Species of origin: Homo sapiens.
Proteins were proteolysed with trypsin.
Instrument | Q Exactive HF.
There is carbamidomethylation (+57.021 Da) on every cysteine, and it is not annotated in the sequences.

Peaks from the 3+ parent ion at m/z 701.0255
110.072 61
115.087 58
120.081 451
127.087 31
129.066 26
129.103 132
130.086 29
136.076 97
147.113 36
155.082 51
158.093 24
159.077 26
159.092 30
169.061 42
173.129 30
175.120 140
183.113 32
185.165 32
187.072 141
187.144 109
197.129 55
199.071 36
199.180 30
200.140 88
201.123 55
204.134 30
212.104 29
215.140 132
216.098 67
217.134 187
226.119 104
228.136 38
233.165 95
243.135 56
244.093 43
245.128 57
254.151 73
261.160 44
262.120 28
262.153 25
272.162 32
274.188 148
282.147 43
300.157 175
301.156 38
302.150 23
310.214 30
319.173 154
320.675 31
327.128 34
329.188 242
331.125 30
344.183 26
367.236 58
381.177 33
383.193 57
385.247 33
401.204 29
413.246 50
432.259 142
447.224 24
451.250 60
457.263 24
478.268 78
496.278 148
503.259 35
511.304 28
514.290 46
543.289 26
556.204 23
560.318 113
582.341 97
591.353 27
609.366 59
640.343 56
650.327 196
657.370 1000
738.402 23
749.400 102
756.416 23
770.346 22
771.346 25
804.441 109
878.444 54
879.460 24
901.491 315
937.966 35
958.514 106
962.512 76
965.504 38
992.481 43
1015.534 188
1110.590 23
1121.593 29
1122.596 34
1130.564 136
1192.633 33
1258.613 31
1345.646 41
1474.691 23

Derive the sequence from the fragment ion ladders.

Charge 3+ and m/z 701.0255 put the neutral mass of the precursor at 2100.055 Da.

Series: y; read from: C-terminus; start: water plus a proton (19.018):
y1 175.120: +156.102 = R
y2 262.153: +87.033 = S
y3 319.173: +57.020 = G
y4 432.259: +113.086 = L/I
y5 560.318: +128.059 = Q
y6 657.370: +97.052 = P
y7 804.441: +147.071 = F
y8 901.491: +97.050 = P
y9 958.514: +57.023 = G
y10 1015.534: +57.020 = G
y11 1130.564: +115.030 = D
y12 1258.613: +128.049 = Q
y13 1345.646: +87.033 = S
y14 1474.691: +129.045 = E
Spacing between the final y ion and MH+: 626.37 = an unresolved gap

In the b series, reading runs from the N-terminus and begins at a proton (1.007):
b ion 187.072: +186.065 = maybe W, or A + D, or E + G; order not shown
b ion 300.157: +113.085 = L/I
b ion 514.290: +214.133 = maybe L/I + T; order not shown
b ion 756.416: +242.126 = maybe E + L/I, or K + N; order not shown

From b 514.290, y 1474.691 and the neutral mass: 113.09 = L/I

These steps get as far as <186.065>L<214.133>LESQDGGPFPQLGSR, leaving the gaps open. I and L are not distinguished.

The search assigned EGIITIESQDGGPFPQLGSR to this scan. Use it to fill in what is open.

- EG: calculated 186.064, observed 186.065
- IT: calculated 214.132, observed 214.133
Peptide mass: 2100.049 Da (calculated).

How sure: near certain
Ion assignments:
* 120.081 = imm(F)
* 127.087 = GP-28 internal
* 155.082 = GP internal
* 158.093 = y1-17
* 159.077 = a2
* 169.061 = b2-18
* 175.120 = y1
* 187.072 = b2
* 187.144 = IT-28 internal
* 197.129 = IT-18 internal
* 212.104 = GGP internal
* 215.140 = IT internal
* 216.098 = SQ internal
* 226.119 = PQ internal
* 243.135 = IE internal
* 244.093 = QD internal
* 245.128 = y2-17
* 262.153 = y2
* 272.162 = a3
* 282.147 = b3-18
* 300.157 = b3
* 302.150 = y3-17
* 319.173 = y3
* 320.675 = y6-17(2+)
* 327.128 = DGGP internal
* 329.188 = y6(2+)
* 331.125 = SQD internal
* 344.183 = TIE internal
* 385.247 = GIIT internal
* 432.259 = y4
* 451.250 = y8(2+)
* 496.278 = b5-18
* 514.290 = b5
* 543.289 = y5-17
* 560.318 = y5
* 609.366 = b6-18
* 640.343 = y6-17
* 657.370 = y6
* 738.402 = b7-18
* 756.416 = b7
* 804.441 = y7
* 901.491 = y8
* 958.514 = y9
* 1015.534 = y10
* 1130.564 = y11
* 1258.613 = y12
* 1345.646 = y13
* 1474.691 = y14